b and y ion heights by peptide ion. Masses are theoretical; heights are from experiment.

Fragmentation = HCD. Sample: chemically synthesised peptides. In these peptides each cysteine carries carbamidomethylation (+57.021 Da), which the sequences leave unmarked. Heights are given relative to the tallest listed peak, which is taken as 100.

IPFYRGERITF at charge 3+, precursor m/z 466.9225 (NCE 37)
166.0863  10.0 y1
211.1441  1.0 b2
267.1339  9.0 y2
439.7458  5.0 y7²⁺
510.2747  1.0 b8²⁺
521.2758  58.0 b4
536.3191  5.0 y4
594.8116  100.0 y9²⁺
643.3380  87.0 y10²⁺
722.3832  12.0 y6
878.4843  2.0 y7

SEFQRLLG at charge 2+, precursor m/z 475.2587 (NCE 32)
189.1234  7.0 y2
217.0819  36.0 b2
324.6586  10.0 b5²⁺
364.1503  1.0 b3
458.3085  14.0 y4
586.3671  31.0 y5
648.3100  22.0 b5
733.4355  100.0 y6
761.3940  17.0 b6
862.4781  3.0 y7

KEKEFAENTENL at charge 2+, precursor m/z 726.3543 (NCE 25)
132.1019  3.0 y1
246.1448  48.0 y2
258.1448  4.0 b2
375.1874  8.0 y3
386.2398  8.0 b3
476.2351  7.0 y4
488.7404  1.0 b8²⁺
515.2824  9.0 b4
539.2642  7.0 b9²⁺
590.2780  12.0 y5
603.7855  43.0 b10²⁺
660.8069  100.0 b11²⁺
662.3508  18.0 b5
719.3206  7.0 y6
733.3879  21.0 b6
790.3577  8.0 y7
862.4305  22.0 b7
976.4734  14.0 b8
1066.4688  2.0 y9
1077.5211  12.0 b9
1194.5637  4.0 y10
1206.5637  38.0 b10
1323.6063  3.0 y11

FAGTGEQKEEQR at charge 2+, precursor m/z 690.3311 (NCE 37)
175.1190  36.0 y1
219.1128  65.0 b2
276.1343  31.0 b3
303.1775  91.0 y2
377.1819  6.0 b4
409.2118  7.0 y6²⁺
432.2201  45.0 y3
434.2034  2.0 b5
473.7331  4.0 y7²⁺
502.2438  28.0 y8²⁺
552.7676  26.0 y9²⁺
561.2627  69.0 y4
581.2784  61.0 y10²⁺
616.7969  45.0 y11²⁺
689.3577  73.0 y5
817.4163  66.0 y6
946.4589  30.0 y7
948.4421  4.0 b9
1003.4803  100.0 y8
1077.4847  2.0 b10
1104.5280  22.0 y9
1161.5494  88.0 y10
1232.5865  22.0 y11

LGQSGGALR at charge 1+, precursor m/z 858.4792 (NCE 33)
175.1190  100.0 y1
288.2030  12.0 y2
299.1714  20.0 b3
386.2034  26.0 b4
416.2616  12.0 y4
473.2831  15.0 y5
560.3151  15.0 y6
571.2834  25.0 b7

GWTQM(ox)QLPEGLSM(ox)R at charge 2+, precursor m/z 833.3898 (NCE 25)
175.1190  2.0 y1
244.1080  5.0 b2
322.1544  2.0 y2
345.1557  2.0 b3
409.1864  13.0 y3
473.2143  1.0 b4
522.2704  2.0 y4
579.2919  8.0 y5
597.2863  2.0 y10²⁺
620.2497  5.0 b5
661.3156  7.0 y11²⁺
708.3345  2.0 y6
711.8394  17.0 y12²⁺
748.3083  5.0 b6
805.3873  100.0 y7
861.3923  26.0 b7
918.4713  14.0 y8
1046.5299  11.0 y9
1087.4877  3.0 b9
1193.5653  11.0 y10
1257.5933  5.0 b11
1321.6239  2.0 y11
1422.6715  2.0 y12

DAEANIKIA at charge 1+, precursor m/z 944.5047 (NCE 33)
187.0713  44.0 b2
316.1139  100.0 b3
331.2340  56.0 y3
387.1510  82.0 b4
444.3181  10.0 y4
501.1940  95.0 b5
558.3610  5.0 y5
614.2780  78.0 b6
629.3981  6.0 y6
829.4778  5.0 y8
855.4570  51.0 b8

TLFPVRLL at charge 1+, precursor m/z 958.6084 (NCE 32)
215.1390  30.0 b2
362.2074  17.0 b3
459.2602  20.0 b4
558.3286  13.0 b5
597.4083  45.0 y5
714.4297  100.0 b6
744.4767  27.0 y6
827.5138  43.0 b7